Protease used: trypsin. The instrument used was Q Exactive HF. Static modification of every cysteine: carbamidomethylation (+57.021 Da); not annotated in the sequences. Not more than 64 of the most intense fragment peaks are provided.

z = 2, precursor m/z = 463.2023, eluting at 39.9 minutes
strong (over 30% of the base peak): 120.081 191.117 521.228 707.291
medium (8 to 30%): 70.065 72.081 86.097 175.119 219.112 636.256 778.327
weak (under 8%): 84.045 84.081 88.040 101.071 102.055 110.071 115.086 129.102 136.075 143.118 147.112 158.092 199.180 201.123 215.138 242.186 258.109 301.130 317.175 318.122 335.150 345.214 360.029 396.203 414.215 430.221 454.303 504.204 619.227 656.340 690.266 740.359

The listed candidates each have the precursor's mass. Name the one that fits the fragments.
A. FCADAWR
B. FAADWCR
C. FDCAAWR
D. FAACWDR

FAADWCR, candidate B. Match counts for b and y ions: 2 for A, 7 for B, 2 for C and 5 for D.

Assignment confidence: 99%
Fragment ions:
120.081  imm F
707.291  y5
521.228  y3
191.117  a2
778.327  y6
636.256  y4
219.112  b2
175.119  y1
318.122  y2-NH3
335.150  y2
504.204  y3-NH3
158.092  y1-NH3
88.040  imm D
690.266  y5-NH3
619.227  y4-NH3
258.109  internal-AAD